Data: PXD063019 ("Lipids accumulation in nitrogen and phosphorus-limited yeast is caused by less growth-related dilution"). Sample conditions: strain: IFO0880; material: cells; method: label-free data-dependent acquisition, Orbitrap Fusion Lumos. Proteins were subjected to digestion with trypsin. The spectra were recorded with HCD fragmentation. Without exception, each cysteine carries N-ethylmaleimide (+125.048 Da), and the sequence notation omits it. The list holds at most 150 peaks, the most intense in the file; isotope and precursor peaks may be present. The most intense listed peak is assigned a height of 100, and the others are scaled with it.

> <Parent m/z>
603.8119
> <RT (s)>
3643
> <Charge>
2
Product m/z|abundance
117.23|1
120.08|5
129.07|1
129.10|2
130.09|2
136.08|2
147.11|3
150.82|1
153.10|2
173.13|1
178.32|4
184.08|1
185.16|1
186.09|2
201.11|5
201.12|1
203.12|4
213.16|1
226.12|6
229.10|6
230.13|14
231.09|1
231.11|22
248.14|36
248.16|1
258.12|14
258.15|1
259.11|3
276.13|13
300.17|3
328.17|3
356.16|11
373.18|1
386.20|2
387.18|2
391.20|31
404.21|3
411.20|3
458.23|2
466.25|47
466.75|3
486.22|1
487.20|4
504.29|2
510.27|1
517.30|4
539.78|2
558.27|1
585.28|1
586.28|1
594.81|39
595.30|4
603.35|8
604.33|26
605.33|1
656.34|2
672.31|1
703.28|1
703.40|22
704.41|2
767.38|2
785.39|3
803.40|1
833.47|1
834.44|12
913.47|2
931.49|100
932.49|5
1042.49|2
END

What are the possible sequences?
QFPMVSLQEK
Confidence: 99%

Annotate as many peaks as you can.
147.11 (y1 +K), 404.21 (y3 +QE), 517.30 (y4 +L), 703.40 (y6 +VS), 834.44 (y7 +M), 931.49 (y8 +P), 466.25 (y8++), 539.78 (y9++ +F), 276.13 (b2 +QF), 129.10 (y1-H2O), 130.09 (y1-NH3), 386.20 (y3-H2O), 387.18 (y3-NH3), 258.12 (b2-H2O), 259.11 (b2-NH3), 356.16 (b3-NH3), 486.22 (b4-H2O), 487.20 (b4-NH3), 585.28 (b5-H2O), 672.31 (b6-H2O), 913.47 (b8-H2O), 1042.49 (b9-H2O), 248.14 (a2), 594.81 (p-H2O++), 173.13 (internal SL-CO), 201.11 (internal PM-CO), 201.12 (internal SL), 229.10 (internal PM), 328.17 (internal PMV), 458.23 (internal SLQE), 656.34 (internal PMVSLQ), 120.08 (imm. F), 466.75 (y8++ 13C), 595.30 (p-H2O++ 13C), 932.49 (y8 13C)

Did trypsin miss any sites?
No, none.

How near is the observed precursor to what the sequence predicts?
m/z (calc) = 603.8130; error = -1.8 ppm.